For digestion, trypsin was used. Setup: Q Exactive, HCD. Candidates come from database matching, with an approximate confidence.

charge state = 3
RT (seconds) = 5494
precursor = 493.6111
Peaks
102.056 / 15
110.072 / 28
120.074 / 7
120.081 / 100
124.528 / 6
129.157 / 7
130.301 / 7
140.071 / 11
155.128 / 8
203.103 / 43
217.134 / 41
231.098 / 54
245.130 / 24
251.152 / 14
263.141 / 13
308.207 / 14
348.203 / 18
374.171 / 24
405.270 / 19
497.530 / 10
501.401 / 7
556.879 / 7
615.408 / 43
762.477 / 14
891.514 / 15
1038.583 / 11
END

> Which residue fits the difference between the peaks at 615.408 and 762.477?
For a gap of 147.069, the match is phenylalanine (F), with residue mass 147.068.

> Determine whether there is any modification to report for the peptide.
Yes. Present: a heavy SILAC label on K12.

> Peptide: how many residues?
Length: 12 residues.

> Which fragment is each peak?
120.08: imm F | 231.10: b2 | 203.10: a2 | 615.41: y5 | 217.13: int. PF-CO | 110.07: imm H | 374.17: int. PFE | 245.13: int. PF | 405.27: y3 | 348.20: int. PLH | 102.06: imm E | 891.51: y7 | 308.21: y5++ | 251.15: int. LH | 762.48: y6 | 1038.58: y8 | 155.13: y1

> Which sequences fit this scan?
TEIPFEFPLHLK[Label:13C(6)15N(2)] (prob. 99%)

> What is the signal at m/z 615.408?
m/z 615.408 = y5; the last 5 residues (PLHLK), charge 1+.

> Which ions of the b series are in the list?
b2.

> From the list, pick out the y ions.
y1, y3, y5, y6, y7 and y8.